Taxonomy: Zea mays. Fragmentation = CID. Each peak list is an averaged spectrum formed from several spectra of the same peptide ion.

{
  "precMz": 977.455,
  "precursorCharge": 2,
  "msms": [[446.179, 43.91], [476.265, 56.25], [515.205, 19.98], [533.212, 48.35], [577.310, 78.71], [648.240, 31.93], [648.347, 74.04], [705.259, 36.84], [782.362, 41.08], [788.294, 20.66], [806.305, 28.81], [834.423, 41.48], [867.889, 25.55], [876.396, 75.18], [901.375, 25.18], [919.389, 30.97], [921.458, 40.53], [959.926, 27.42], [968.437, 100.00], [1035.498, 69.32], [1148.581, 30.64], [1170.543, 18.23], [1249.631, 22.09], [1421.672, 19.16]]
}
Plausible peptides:
- TTQDSN[Deamidated]GTLNSWATSLEK, probability 99%
Mods: deamidation on N6
Peak identities: 446.179 is b4; 476.265 is y4; 515.205 is b5-H2O; 533.212 is b5; 577.310 is y5; 648.240 is b6; 648.347 is y6; 705.259 is b7; 788.294 is b8-H2O; 806.305 is b8; 834.423 is y7; 867.889 is y16-NH3++; 876.396 is y16++; 901.375 is b9-H2O; 919.389 is b9; 921.458 is y8; 968.437 is precursor-H2O++; 1035.498 is y9; 1148.581 is y10; 1249.631 is y11; 1421.672 is y13